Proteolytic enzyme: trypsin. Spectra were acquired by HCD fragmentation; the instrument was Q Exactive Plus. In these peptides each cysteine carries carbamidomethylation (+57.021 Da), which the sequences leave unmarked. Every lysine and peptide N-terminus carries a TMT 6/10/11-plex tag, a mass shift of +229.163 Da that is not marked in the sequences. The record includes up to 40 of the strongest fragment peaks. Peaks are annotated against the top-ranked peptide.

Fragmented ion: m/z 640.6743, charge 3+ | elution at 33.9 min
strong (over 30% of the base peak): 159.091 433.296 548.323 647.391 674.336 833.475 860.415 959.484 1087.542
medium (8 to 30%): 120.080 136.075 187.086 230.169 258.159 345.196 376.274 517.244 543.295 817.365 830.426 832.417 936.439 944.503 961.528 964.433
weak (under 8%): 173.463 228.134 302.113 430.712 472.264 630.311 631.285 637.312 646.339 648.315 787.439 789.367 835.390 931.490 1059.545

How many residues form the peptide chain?
Residue count: 12.

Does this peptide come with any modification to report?
The answer is no.

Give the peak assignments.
{"376.274": "y1 +K", "433.296": "y2 +G", "548.323": "y3 +D", "647.391": "y4 +V", "833.475": "y5 +W", "961.528": "y6 +Q", "345.196": "b1 +D", "543.295": "b3 +PT", "674.336": "b4 +M", "860.415": "b5 +W", "959.484": "b6 +V", "1087.542": "b7 +Q", "944.503": "y6-NH3", "472.264": "y6-H2O^2", "646.339": "a4", "832.417": "a5", "931.490": "a6", "1059.545": "a7", "228.134": "internal VQ", "159.091": "imm(W)", "230.169": "intact tag"}

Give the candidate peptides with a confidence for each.
DPTMWVQWVDGK
Posterior probability: 0.99
Alternative assignments: none close

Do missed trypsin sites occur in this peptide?
Missed cleavages: none.

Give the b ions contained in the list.
b1, b3, b4, b5, b6 and b7.